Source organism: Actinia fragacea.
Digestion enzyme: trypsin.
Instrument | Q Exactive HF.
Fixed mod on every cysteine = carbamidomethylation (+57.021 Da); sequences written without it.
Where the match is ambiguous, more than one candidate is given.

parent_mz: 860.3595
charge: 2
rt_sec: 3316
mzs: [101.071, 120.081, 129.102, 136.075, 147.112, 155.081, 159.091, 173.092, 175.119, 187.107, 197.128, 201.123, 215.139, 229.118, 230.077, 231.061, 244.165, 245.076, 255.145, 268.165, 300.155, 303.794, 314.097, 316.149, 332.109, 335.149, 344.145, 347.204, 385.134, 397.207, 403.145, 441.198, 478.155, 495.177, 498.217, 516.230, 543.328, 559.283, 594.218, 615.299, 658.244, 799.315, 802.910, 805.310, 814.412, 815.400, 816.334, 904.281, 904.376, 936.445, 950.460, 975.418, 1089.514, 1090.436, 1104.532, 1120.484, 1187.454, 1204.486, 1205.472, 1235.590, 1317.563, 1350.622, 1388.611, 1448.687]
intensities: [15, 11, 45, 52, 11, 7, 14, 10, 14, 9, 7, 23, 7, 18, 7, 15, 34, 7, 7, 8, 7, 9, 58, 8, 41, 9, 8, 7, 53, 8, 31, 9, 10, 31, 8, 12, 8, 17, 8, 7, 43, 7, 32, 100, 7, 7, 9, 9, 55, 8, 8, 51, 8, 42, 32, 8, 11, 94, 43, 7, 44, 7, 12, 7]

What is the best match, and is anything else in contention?
DDTALNDAVFYCCR, 99%

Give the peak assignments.
120.081 (Imm-F); 136.075 (Imm-Y); 155.081 (int TA-H2O); 173.092 (int TA); 175.119 (y1); 230.077 (int ND); 231.061 (b2); 314.097 (b3-H2O); 332.109 (b3); 335.149 (y2); 385.134 (b4-H2O); 403.145 (b4); 478.155 (y3-NH3); 495.177 (y3); 498.217 (b5-H2O); 516.230 (b5); 658.244 (y4); 799.315 (b8-NH3); 805.310 (y5); 816.334 (b8); 904.376 (y6); 975.418 (y7); 1090.436 (y8); 1187.454 (y9-NH3); 1204.486 (y9); 1317.563 (y10); 1388.611 (y11)

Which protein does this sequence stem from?
Vitelline membrane outer layer protein 1 homolog (LOC116292777, A0A6P8HLZ2, Actinia tenebrosa), residues 147 to 160.

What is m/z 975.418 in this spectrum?
The ion y7 accounts for m/z 975.418: the last 7 residues (AVFYCCR), charge 1+.

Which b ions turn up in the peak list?
b2, b3, b4, b5 and b8.